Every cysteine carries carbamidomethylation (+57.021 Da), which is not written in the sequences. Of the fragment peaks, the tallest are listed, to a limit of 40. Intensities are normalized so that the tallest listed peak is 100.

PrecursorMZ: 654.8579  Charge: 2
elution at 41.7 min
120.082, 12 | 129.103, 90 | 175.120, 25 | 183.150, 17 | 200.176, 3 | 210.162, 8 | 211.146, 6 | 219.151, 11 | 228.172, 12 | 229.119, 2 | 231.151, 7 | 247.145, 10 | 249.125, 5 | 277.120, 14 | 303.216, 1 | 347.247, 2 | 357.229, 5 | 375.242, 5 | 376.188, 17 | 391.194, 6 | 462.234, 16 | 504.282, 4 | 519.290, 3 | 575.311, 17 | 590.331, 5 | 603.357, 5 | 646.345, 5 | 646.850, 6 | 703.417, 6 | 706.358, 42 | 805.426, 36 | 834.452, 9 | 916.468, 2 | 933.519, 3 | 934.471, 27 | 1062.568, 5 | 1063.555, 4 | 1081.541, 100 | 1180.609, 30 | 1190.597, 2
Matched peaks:
y1	175.120
y3	391.194
y4	462.234
y5	575.311
y6	706.358
y7	805.426
y8	934.471
y9	1081.541
y10	1180.609
b2	228.172
b3	375.242
b4	504.282
b5	603.357
y8-H2O	916.468
b2-H2O	210.162
b2-NH3	211.146
b3-H2O	357.229
a2	200.176
a3	347.247
parent-NH3²⁺	646.345
internal VF-CO	219.151
internal EV	229.119
internal VF	247.145
internal FE-CO	249.125
internal FE	277.120
internal VFE	376.188
imm(F)	120.082
parent-NH3²⁺ iso1	646.850
Potential peptides: {"KVFEVMLATDR": "99%"}
Chemical formula: C58H97N15O17S
Precursor error: +8.0 ppm
Intensity explained: 74%
Backbone bonds with an ion: 9 of 10
Order not shown by the fragments: T9-D10

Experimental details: The sample under study is from Homo sapiens. Fragmentation | HCD.